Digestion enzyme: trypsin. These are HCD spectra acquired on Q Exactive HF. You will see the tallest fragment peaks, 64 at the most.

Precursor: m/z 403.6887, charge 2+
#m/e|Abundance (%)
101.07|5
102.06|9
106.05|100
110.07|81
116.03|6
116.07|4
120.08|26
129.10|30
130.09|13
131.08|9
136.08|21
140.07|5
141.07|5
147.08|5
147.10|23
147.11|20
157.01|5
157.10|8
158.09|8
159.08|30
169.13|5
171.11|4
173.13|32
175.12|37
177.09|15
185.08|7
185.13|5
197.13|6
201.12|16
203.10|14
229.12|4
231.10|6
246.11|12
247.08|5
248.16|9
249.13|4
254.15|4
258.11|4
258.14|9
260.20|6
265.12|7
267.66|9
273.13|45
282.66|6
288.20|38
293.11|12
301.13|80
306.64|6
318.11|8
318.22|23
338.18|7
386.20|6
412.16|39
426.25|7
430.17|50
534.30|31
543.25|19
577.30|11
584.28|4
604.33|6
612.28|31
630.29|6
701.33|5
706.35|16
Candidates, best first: {"HYEISAS": "98%"}
Mods: none
Chemical formula: C35H51N9O13
Calculated mass: 805.3606 Da
Matched intensity: 57%
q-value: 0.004
Neutral mass: 805.363 Da
Cleavage: one end was not made by the enzyme
Residues the ladder does not order: H1-Y2
What each peak is:
106.05,y1
177.09,y2
301.13,b2
430.17,b3
543.25,b4
630.29,b5
701.33,b6
159.08,y2-H2O
246.11,y3-H2O
412.16,b3-H2O
612.28,b5-H2O
306.64,b5-H2O++
273.13,a2
173.13,int IS-CO
201.12,int IS
265.12,int YE-CO
293.11,int YE
102.06,imm E
110.07,imm H
136.08,imm Y